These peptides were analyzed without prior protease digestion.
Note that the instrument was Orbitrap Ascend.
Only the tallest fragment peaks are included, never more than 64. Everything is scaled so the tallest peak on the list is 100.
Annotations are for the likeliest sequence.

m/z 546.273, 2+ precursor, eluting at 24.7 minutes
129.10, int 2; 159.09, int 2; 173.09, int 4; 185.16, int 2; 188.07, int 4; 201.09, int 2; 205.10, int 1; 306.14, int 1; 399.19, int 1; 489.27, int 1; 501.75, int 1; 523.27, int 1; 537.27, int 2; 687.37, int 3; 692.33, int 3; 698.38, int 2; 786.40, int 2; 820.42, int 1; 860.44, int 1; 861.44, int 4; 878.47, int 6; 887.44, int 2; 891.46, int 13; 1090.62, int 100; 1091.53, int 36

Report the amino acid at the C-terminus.
W, that is, tryptophan.

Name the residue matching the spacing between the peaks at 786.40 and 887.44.
The difference is 101.04, which corresponds to threonine (T), residue mass 101.05.

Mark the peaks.
ion	m/z
p	1091.53
y7	891.46
a2	173.09
y5	692.33
b7	786.40
b8	887.44
b2	201.09
p-H2O^2	537.27
imm. W	159.09
y2	306.14
y6	820.42
y1	205.10
y8-H2O^2	501.75

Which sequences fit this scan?
AEAKKEETW, 99%